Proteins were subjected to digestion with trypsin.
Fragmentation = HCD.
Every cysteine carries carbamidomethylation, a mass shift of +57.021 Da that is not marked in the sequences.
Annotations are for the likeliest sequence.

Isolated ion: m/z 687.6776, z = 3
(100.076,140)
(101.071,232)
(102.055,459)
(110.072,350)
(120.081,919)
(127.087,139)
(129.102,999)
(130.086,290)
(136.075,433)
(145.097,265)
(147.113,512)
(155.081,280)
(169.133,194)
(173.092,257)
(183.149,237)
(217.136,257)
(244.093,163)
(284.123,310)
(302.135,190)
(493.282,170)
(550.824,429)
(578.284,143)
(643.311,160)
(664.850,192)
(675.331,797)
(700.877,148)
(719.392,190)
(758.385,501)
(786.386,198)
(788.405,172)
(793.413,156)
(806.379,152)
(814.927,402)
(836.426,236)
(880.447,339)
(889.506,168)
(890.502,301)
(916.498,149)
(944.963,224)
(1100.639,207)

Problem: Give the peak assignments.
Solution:
147.11 → y1+
578.28 → y6+
675.33 → y7+
788.41 → y8+
916.50 → y9+
700.88 → y13++
758.39 → y14++
814.93 → y15++
880.45 → y16++
944.96 → y17++
173.09 → b2+
302.14 → b3+
129.10 → y1-H2O+
130.09 → y1-NH3+
155.08 → b2-H2O+
284.12 → b3-H2O+
145.10 → a2+
244.09 → internal DQ
101.07 → Q immonium
102.06 → E immonium

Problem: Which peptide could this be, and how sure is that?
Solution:
1. ATEMIDQLQDKLPGSSAEK - confident

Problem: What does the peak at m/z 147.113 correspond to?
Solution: The peak at m/z 147.113 is y1+: the last residue (K), charge 1+.

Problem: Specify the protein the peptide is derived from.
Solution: Nesprin-1 (SYNE1, Q8NF91), residues 5223 to 5241.

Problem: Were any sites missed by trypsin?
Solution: 1: after K11.

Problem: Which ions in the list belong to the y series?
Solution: y1, y6, y7, y8, y9, y13, y14, y15, y16 and y17.